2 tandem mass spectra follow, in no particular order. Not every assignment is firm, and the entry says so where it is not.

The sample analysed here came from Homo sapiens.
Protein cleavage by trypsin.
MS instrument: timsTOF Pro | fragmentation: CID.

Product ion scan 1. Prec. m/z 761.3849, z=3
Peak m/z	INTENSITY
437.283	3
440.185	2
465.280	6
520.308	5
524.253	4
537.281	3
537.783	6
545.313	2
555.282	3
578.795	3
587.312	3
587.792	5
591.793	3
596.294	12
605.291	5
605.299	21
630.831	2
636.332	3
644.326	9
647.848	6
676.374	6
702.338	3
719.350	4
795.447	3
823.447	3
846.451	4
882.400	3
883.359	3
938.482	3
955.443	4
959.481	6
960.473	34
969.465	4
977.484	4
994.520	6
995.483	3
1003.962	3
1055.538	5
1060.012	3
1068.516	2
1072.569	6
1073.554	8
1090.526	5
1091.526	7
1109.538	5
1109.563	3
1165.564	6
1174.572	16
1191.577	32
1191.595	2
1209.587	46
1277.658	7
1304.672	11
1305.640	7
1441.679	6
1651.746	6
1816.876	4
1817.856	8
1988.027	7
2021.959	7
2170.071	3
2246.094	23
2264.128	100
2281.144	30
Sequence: IITHPNFNGNTLDN[Ammonia-loss]DIM[Oxidation]LIK
Match probability: 0.70
Observed mass: 2281.133 Da
Assigned peaks: 437.283 (a4), 465.280 (b4), 520.308 (y4), 537.281 (y9 2+), 578.795 (y10-H2O 2+), 587.792 (y10 2+), 596.294 (b11-H2O 2+), 605.299 (b11 2+), 676.374 (b6), 719.350 (b13 2+), 795.447 (a7), 823.447 (b7), 955.443 (b17 2+), 960.473 (y8), 969.465 (y17-NH3 2+), 977.484 (b9-NH3), 994.520 (b9), 1055.538 (y9-H2O), 1060.012 (b19-NH3 2+), 1068.516 (b19 2+), 1073.554 (y9), 1090.526 (b10-H2O), 1091.526 (b10-NH3), 1191.595 (b11-H2O), 1209.587 (b11), 1304.672 (b12-H2O), 1305.640 (b12-NH3), 1441.679 (y13-H2O), 1817.856 (y16)

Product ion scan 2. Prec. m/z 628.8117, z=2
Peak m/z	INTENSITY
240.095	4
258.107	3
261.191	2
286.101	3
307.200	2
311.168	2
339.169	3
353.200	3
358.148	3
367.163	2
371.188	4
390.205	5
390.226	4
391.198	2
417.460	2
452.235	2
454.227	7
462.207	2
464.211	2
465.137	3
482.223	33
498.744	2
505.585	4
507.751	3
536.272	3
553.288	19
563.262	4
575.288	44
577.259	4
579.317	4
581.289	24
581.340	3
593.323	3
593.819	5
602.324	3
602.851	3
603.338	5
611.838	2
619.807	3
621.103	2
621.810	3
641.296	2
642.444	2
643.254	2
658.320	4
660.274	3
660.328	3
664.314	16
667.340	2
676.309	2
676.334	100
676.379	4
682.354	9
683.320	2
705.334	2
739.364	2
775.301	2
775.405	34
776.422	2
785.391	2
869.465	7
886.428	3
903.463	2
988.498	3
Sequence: unassigned
Observed mass: 1255.609 Da